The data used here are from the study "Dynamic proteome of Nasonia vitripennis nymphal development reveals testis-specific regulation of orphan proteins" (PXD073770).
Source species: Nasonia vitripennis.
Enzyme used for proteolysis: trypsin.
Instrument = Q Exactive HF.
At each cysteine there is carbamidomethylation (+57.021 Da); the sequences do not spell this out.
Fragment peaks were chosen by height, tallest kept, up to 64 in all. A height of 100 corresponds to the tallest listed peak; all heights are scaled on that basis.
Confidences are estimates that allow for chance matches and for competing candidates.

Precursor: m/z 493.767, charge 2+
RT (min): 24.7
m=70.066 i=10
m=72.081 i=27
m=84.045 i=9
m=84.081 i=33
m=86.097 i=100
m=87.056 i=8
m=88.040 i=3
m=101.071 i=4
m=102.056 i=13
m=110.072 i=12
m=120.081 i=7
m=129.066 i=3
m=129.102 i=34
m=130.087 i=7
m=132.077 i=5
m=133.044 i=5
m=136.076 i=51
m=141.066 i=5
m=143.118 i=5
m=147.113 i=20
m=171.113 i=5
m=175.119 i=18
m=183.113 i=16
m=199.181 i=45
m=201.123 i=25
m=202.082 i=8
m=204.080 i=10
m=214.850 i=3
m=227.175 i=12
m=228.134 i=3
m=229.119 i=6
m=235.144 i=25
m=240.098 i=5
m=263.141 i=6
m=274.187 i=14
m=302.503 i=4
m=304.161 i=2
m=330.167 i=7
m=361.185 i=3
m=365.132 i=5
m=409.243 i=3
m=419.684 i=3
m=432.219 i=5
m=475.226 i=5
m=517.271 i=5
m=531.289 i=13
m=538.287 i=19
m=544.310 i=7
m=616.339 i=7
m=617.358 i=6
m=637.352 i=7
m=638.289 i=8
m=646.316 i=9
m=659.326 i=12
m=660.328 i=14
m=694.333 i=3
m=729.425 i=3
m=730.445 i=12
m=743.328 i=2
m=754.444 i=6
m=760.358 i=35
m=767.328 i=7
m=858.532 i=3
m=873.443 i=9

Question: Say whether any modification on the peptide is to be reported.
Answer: No, none to report.

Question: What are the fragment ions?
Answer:
immonium L/I: 86.097
a2: 199.181
y6: 760.358
immonium V: 72.081
b5-NH3: 538.287
y1: 175.119
y4: 531.289
immonium E: 102.056
b2: 227.175
y5: 646.316
y7: 873.443
immonium E-H2O: 84.045
immonium N: 87.056
y3: 432.219
immonium Q: 101.071
immonium D: 88.040
y6-NH3: 743.328
y2: 304.161

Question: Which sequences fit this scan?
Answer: ILNDVQER
Chance of being right: 99%
Looks chimeric with: AETNEAVEYNGER/3 at m/z 494.56, with y3 361.185, y4 475.226, y5 638.289, y6 767.328